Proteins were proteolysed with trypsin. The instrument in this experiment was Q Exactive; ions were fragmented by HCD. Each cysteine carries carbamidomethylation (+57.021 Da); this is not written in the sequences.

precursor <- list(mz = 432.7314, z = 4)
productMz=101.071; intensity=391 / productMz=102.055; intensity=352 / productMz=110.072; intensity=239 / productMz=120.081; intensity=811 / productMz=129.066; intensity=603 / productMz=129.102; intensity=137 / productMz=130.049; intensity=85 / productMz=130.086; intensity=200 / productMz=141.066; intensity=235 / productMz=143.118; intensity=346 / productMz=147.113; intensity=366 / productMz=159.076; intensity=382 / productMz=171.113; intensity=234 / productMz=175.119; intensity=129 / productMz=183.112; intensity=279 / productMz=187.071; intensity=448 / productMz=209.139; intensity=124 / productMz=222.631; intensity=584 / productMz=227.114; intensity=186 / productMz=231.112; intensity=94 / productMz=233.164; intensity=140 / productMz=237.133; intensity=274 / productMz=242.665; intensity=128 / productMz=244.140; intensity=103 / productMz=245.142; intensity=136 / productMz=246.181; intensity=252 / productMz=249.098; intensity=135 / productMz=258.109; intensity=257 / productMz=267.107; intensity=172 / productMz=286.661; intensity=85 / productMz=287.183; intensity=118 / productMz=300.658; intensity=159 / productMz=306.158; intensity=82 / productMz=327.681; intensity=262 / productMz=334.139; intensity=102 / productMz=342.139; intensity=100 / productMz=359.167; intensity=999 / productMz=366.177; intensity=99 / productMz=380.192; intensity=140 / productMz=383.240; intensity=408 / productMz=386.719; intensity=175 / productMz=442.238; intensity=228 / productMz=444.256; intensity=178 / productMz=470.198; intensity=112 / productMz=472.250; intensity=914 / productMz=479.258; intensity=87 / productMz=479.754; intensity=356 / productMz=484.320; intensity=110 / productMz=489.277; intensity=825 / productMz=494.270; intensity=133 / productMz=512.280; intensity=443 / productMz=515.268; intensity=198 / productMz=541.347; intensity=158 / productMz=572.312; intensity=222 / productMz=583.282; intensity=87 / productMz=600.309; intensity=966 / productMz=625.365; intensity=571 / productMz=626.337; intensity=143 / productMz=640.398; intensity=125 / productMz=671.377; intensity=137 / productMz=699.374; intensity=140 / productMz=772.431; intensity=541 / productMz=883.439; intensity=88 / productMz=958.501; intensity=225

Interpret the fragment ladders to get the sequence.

The precursor has m/z 432.7314 and charge 4+, which gives a neutral mass of 1726.896 Da.

y ladder, starting at 19.018 for water plus a proton, read from the C-terminus:
y1 147.113: +128.095 = K
y2 246.181: +99.068 = V
y3 383.240: +137.059 = H
y4 512.280: +129.040 = E
y5 625.365: +113.085 = L/I
y6 772.431: +147.066 = F
y(n) 958.501: +186.070 = a gap consistent with W, or A + D, or E + G
From the last y ion up to MH+: 769.40 = an unassigned stretch

Starting from a proton (1.007), the b series reads from the N-terminus:
b2 244.140: +243.133 = a gap consistent with D + K, or R + S
b3 359.167: +115.027 = D
b4 472.250: +113.083 = L/I
b5 600.309: +128.059 = Q
b6 699.374: +99.065 = V

Between the cleavages of b 699.374 and y 958.501, by the precursor mass: 71.04 = A

These steps get as far as [gap 243.133]DLQVA[gap 186.070]FLEHVK, leaving the gaps open. Each L may be isoleucine.

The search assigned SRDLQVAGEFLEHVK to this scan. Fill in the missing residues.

The gap of 243.133 is SR, calculated 243.133.
The gap of 186.070 is GE, calculated 186.064.
The whole peptide comes to 1726.900 Da, against 1726.896 measured.

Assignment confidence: firm, 99%
Peaks accounted for: 147.113 y(1) | 246.181 y(2) | 383.240 y(3) | 512.280 y(4) | 625.365 y(5) | 772.431 y(6) | 386.719 y(6)^2 | 958.501 y(8) | 479.754 y(8)^2 | 515.268 y(9)^2 | 244.140 b(2) | 359.167 b(3) | 472.250 b(4) | 600.309 b(5) | 300.658 b(5)^2 | 699.374 b(6) | 129.102 y(1)-18 | 130.086 y(1)-17 | 494.270 y(4)-18 | 442.238 y(7)-18^2 | 227.114 b(2)-17 | 342.139 b(3)-17 | 583.282 b(5)-17 | 444.256 a(4) | 572.312 a(5) | 129.066 internal AG | 143.118 internal VA-28 | 159.076 internal GE-28 | 171.113 internal VA | 187.071 internal GE | 209.139 internal HV-28 | 237.133 internal HV | 249.098 internal EH-18 | 258.109 internal AGE | 267.107 internal EH | 334.139 internal GEF | 366.177 internal EHV | 380.192 internal LEH | 479.258 internal LEHV | 101.071 immonium Q | 102.055 immonium E | 110.072 immonium H | 120.081 immonium F